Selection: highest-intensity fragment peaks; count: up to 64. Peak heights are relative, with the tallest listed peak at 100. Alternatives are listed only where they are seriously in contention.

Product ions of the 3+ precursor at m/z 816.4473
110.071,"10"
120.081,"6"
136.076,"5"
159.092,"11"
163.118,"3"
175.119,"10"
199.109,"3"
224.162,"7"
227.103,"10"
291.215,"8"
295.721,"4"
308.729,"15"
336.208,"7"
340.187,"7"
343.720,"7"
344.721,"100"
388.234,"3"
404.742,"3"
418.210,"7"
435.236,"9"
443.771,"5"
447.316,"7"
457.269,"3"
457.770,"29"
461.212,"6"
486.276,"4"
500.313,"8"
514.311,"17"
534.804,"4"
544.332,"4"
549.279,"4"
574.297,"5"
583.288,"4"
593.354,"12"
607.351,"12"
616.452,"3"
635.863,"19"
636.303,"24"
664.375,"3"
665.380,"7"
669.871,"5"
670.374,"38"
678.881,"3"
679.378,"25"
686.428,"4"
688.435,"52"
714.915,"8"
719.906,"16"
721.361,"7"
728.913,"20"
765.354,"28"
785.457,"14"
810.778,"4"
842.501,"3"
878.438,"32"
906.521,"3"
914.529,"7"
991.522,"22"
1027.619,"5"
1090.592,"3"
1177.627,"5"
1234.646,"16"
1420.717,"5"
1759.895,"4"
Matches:
  (+144.10)-RK(+144.10)DPELWGSVLLESNPYR (firm, 99%)
Modified residues: an iTRAQ 4-plex tag on the N-terminus and an iTRAQ 4-plex tag on K2; Elemental formula: C105[13C]6H175N29[15N]2O31; Calculated mass: 2446.3212 Da; Precursor mass error: -0.5 ppm; Intensity explained: 73%; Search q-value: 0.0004; Source protein: Clathrin heavy chain 1 (CLTC, Q00610); Species: Homo sapiens; Precursor neutral mass: 2446.320 Da
Ion assignments: 136.076 is imm(Y) | 159.092 is imm(W) | 175.119 is y1 | 199.109 is int PE-CO | 227.103 is int PE | 336.208 is b3-NH3 2+ | 340.187 is int PEL | 344.721 is b3 2+ | 388.234 is int K(+144.10)D | 418.210 is y3-NH3 | 435.236 is y3 | 457.770 is b5 2+ | 514.311 is b6 2+ | 549.279 is y4 | 583.288 is int PELWG | 607.351 is b7 2+ | 635.863 is b8 2+ | 670.374 is b9-H2O 2+ | 679.378 is b9 2+ | 688.435 is b3 | 719.906 is b10-H2O 2+ | 728.913 is b10 2+ | 765.354 is y6 | 810.778 is precursor-NH3 3+ | 878.438 is y7 | 906.521 is b13 2+ | 914.529 is b5 | 991.522 is y8 | 1027.619 is b6 | 1090.592 is y9 | 1177.627 is y10 | 1234.646 is y11 | 1420.717 is y12 | 1759.895 is y15

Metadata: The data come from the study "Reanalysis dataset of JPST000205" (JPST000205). The analysed material came from Homo sapiens. Recorded for this sample: strain: HCT116; material: cells; health: colorectal cancer; itraq mix: metastatic clone (116, 117) vs non-metastatic parent clone (114, 115). Digestion: trypsin. Instrument used: LTQ Orbitrap Velos.